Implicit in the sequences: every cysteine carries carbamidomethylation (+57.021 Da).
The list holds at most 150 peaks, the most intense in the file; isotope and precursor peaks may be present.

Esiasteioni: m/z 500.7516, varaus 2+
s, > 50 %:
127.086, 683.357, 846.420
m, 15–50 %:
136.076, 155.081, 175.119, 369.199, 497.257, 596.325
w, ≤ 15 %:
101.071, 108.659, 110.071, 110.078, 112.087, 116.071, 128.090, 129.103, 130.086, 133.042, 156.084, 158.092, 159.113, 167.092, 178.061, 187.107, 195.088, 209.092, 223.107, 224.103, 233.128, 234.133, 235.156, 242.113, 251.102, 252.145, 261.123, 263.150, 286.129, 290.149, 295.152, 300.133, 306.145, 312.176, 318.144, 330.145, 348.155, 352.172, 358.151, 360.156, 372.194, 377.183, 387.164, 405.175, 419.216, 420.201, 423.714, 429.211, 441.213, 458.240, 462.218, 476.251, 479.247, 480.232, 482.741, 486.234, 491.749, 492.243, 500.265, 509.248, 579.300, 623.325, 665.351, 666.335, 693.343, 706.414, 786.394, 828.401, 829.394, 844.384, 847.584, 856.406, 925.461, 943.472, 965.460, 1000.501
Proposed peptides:
* GPYSVQGHR (99%)
Formula: C43H65N15O13; Precursor mass error: +0.0 ppm; Share of listed intensity explained: 88%; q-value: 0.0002; Precursor neutral mass: 999.489 Da
Peak assignments: Q immonium at 101.071 | H immonium at 110.071 | R-NH3 immonium at 112.087 | a_2 at 127.086 | a_2 iso1 at 128.090 | Y immonium at 136.076 | b_2 at 155.081 | b_2 iso1 at 156.084 | y_1-NH3 at 158.092 | internal SV-CO at 159.113 | internal GH-CO at 167.092 | y_1 at 175.119 | internal SV at 187.107 | internal GH at 195.088 | internal YS-CO at 223.107 | internal PY-CO at 233.128 | internal PY-CO iso1 at 234.133 | internal YS at 251.102 | internal PY at 261.123 | a_3 at 290.149 | y_2-NH3 at 295.152 | b_3-H2O at 300.133 | y_2 at 312.176 | b_3 at 318.144 | internal PYS-H2O at 330.145 | internal PYS at 348.155 | y_3-NH3 at 352.172 | y_3 at 369.199 | a_4 at 377.183 | b_4-H2O at 387.164 | b_4 at 405.175 | y_7++ at 423.714 | y_4-H2O at 479.247 | y_4-NH3 at 480.232 | b_5-H2O at 486.234 | precursor-H2O++ at 491.749 | y_4 at 497.257 | y_5-NH3 at 579.300 | y_5 at 596.325 | y_6-H2O at 665.351 | y_6-NH3 at 666.335 | y_6 at 683.357 | y_7-NH3 at 829.394 | y_7 at 846.420 | y_8-H2O at 925.461 | y_8 at 943.472

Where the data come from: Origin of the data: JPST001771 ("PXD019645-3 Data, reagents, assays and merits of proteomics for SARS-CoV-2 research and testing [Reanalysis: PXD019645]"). Conditions of this sample: material: cells. Digestion was done with trypsin. Acquisition was done on Orbitrap Fusion Lumos.